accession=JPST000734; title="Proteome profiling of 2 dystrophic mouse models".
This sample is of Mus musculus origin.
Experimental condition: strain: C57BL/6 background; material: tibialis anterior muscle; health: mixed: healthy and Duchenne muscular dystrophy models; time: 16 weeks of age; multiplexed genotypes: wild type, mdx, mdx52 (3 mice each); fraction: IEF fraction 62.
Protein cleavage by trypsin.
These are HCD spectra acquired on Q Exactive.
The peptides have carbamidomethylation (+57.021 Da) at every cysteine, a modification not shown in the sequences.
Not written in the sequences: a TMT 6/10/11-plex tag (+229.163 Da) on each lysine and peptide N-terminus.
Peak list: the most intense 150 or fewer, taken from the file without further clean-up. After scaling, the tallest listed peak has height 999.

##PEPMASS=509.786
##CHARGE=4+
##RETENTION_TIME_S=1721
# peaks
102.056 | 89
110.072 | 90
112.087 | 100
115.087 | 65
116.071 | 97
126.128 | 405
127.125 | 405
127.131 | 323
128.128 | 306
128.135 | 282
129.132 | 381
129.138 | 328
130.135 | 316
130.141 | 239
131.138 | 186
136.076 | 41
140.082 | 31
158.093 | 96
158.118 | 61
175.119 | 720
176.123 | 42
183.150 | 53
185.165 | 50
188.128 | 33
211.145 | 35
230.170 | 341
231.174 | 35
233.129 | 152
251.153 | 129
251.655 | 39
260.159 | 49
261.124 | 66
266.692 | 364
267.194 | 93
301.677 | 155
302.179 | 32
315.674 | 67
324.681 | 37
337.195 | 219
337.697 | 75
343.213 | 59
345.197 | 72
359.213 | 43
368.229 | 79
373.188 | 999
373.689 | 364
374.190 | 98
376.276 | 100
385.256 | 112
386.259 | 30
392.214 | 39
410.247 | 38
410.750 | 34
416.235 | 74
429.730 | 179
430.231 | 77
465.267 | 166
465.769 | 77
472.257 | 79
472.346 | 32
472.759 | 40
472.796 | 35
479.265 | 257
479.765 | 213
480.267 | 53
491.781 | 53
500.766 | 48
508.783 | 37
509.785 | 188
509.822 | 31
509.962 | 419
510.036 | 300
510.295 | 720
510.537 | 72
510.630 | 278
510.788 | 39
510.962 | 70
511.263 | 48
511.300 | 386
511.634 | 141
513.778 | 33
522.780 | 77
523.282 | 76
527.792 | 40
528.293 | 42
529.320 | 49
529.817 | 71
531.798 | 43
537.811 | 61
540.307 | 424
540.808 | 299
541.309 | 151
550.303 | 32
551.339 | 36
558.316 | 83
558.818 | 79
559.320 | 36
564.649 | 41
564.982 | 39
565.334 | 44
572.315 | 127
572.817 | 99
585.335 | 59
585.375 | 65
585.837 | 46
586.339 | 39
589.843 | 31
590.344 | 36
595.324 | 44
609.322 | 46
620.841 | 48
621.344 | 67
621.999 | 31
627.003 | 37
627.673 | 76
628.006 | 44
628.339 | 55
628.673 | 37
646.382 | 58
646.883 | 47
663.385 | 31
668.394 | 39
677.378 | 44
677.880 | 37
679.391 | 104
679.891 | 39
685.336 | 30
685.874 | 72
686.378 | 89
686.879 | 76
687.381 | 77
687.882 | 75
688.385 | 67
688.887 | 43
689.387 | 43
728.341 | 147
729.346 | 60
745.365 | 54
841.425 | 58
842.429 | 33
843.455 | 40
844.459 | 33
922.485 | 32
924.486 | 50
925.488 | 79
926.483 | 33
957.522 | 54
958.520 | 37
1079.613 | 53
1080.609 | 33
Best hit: DREDLVPYTGEKR (confidence 99%)
PTMs: only the fixed ones | Calculated mass: 2035.1104 Da | Matched intensity: 60% | Bond coverage: 10 of 12 | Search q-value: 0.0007 | Protein: Tropomodulin-1 (Tmod1, P49813) | Protein positions: 80-92 | Organism: Mus musculus | Order not shown by the fragments: T9-E11
Assigned peaks:
102.056: immonium E
112.087: immonium R-NH3
126.128: tag reporter
127.125: tag reporter
127.131: tag reporter
128.128: tag reporter
128.135: tag reporter
129.132: tag reporter
129.138: tag reporter
130.135: tag reporter
130.141: tag reporter
131.138: tag reporter
136.076: immonium Y
158.093: y1-NH3
175.119: y1
176.123: y1 isotope
230.170: cleaved tag
231.174: cleaved tag isotope
233.129: internal PY-CO
251.153: b2++
251.655: b2++ isotope
261.124: internal PY
266.692: y2++
267.194: y2++ isotope
315.674: b3++
345.197: b1
373.188: b4++
373.689: b4++ isotope
374.190: b4++ 2nd isotope
410.247: y5++
410.750: y5++ isotope
429.730: b5++
430.231: b5++ isotope
479.265: b6++
479.765: b6++ isotope
480.267: b6++ 2nd isotope
491.781: y6++
509.785: p++++
510.036: p++++ isotope
527.792: b7++
528.293: b7++ isotope
531.798: y7-NH3++
540.307: y7++
540.808: y7++ isotope
541.309: y7++ 2nd isotope
564.649: y12+++
564.982: y12+++ isotope
589.843: y8++
590.344: y8++ isotope
609.322: b8++
621.344: b12+++
646.382: y9++
646.883: y9++ isotope
728.341: b4-NH3
729.346: b4-NH3 isotope
745.365: b4
841.425: b5-NH3
842.429: b5-NH3 isotope
957.522: b6
958.520: b6 isotope
1079.613: y7
1080.609: y7 isotope